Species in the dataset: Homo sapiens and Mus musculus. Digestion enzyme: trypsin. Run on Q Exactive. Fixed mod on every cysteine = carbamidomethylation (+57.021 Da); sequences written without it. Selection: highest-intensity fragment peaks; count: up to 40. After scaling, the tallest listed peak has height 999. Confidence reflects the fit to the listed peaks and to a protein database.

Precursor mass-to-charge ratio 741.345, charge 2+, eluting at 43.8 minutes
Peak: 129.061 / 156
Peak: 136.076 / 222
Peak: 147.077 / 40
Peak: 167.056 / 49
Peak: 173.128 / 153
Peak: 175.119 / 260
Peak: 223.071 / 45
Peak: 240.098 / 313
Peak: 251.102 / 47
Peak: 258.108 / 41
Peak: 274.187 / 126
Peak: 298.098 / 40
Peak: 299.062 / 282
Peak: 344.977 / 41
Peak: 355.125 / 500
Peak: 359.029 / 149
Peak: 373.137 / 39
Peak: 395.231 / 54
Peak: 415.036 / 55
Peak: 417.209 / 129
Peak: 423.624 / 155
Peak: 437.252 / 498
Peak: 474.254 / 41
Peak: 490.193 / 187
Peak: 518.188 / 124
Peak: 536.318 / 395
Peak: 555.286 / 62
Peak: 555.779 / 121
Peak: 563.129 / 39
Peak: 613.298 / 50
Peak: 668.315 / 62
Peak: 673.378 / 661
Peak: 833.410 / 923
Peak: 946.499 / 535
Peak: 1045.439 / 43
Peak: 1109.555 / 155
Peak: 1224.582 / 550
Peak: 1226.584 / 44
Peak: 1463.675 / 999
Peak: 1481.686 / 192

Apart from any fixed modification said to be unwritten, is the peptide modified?
No, nothing to report.

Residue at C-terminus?
That is arginine (R).

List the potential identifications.
EQDYLCHVYVR (confidence 99%)

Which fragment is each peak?
175.119 = y1, 274.187 = y2, 437.252 = y3, 536.318 = y4, 673.378 = y5, 833.410 = y6, 417.209 = y6^2, 946.499 = y7, 1109.555 = y8, 555.286 = y8^2, 1224.582 = y9, 258.108 = b2, 373.137 = b3, 1045.439 = b8, 668.315 = y10-NH3^2, 240.098 = b2-H2O, 355.125 = b3-H2O, 518.188 = b4-H2O, 1481.686 = precursor, 298.098 = internal CH, 136.076 = immonium Y